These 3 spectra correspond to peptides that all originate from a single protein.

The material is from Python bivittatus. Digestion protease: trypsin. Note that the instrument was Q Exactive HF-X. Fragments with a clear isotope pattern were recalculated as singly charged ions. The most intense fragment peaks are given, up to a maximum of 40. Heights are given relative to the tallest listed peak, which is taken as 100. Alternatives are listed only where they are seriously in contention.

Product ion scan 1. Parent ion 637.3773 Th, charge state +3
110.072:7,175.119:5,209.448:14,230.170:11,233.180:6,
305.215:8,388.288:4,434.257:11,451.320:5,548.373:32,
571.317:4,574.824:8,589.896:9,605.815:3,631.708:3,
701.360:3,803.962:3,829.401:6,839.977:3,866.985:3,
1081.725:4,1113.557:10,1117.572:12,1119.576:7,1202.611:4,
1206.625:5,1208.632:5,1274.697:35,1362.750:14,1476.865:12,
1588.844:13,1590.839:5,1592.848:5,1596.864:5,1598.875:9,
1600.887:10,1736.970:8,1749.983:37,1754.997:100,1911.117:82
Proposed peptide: [TMTpro]-EHEETK[TMTpro]PK[TMTpro]
Match probability: 99%
Marked peaks:
110.072:7 (immonium H),175.119:5 (?),209.448:14 (?),230.170:11 (?),233.180:6 (?),
305.215:8 (cleaved tag),388.288:4 (?),434.257:11 (b1),451.320:5 (y1),548.373:32 (y2),
571.317:4 (b2),574.824:8 (?),589.896:9 (?),605.815:3 (?),631.708:3 (?),
701.360:3 (?),803.962:3 (?),829.401:6 (b4),839.977:3 (?),866.985:3 (?),
1081.725:4 (y4),1113.557:10 (?),1117.572:12 (?),1119.576:7 (?),1202.611:4 (?),
1206.625:5 (?),1208.632:5 (?),1274.697:35 (?),1362.750:14 (b6),1476.865:12 (y7),
1588.844:13 (?),1590.839:5 (?),1592.848:5 (?),1596.864:5 (?),1598.875:9 (?),
1600.887:10 (?),1736.970:8 (?),1749.983:37 (?),1754.997:100 (?),1911.117:82 (?)

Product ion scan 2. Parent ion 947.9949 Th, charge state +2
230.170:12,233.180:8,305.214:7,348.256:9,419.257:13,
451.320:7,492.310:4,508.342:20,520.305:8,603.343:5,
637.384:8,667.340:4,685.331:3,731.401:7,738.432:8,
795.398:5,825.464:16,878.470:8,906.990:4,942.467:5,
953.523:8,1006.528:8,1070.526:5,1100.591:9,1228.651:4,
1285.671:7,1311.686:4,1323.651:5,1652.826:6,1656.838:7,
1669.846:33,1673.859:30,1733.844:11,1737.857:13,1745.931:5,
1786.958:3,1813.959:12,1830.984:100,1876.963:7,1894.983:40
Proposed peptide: [TMTpro]-NTM[Oxidation]QFQSTEGK[TMTpro]
Match probability: 99%
Marked peaks:
230.170:12 (?),233.180:8 (?),305.214:7 (cleaved tag),348.256:9 (?),419.257:13 (b1),
451.320:7 (y1),492.310:4 (a2),508.342:20 (y2),520.305:8 (b2),603.343:5 (b3-CH4SO),
637.384:8 (y3),667.340:4 (b3),685.331:3 (?),731.401:7 (b4-CH4SO),738.432:8 (y4),
795.398:5 (b4),825.464:16 (y5),878.470:8 (b5-CH4SO),906.990:4 (?),942.467:5 (b5),
953.523:8 (y6),1006.528:8 (b6-CH4SO),1070.526:5 (b6),1100.591:9 (y7),1228.651:4 (y8),
1285.671:7 (?),1311.686:4 (y9-CH4SO),1323.651:5 (b9-CH4SO),1652.826:6 (?),1656.838:7 (?),
1669.846:33 (?),1673.859:30 (?),1733.844:11 (?),1737.857:13 (?),1745.931:5 (?),
1786.958:3 (?),1813.959:12 (?),1830.984:100 (?),1876.963:7 (?),1894.983:40 (p)

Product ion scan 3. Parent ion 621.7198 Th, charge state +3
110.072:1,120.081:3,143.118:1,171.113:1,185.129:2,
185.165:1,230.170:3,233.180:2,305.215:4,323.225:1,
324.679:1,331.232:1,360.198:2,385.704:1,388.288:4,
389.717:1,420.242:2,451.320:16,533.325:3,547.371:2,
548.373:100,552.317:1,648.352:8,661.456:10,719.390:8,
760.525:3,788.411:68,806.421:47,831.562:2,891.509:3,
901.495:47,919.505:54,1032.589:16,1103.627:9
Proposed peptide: [TMTpro]-DIDASLLAVLPK[TMTpro]
Match probability: 99%
Marked peaks:
110.072:1 (?),120.081:3 (?),143.118:1 (int AV-CO),171.113:1 (int AV),185.129:2 (int LA),
185.165:1 (?),230.170:3 (?),233.180:2 (?),305.215:4 (cleaved tag),323.225:1 (?),
324.679:1 (?),331.232:1 (y3 2+),360.198:2 (?),385.704:1 (?),388.288:4 (?),
389.717:1 (?),420.242:2 (b1),451.320:16 (y1),533.325:3 (b2),547.371:2 (?),
548.373:100 (y2),552.317:1 (?),648.352:8 (b3),661.456:10 (y3),719.390:8 (b4),
760.525:3 (y4),788.411:68 (b5-H2O),806.421:47 (b5),831.562:2 (y5),891.509:3 (a6),
901.495:47 (b6-H2O),919.505:54 (b6),1032.589:16 (b7),1103.627:9 (b8)

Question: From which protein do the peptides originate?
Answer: Supervillin isoform X1 (SVIL, A0A9F5IXR4).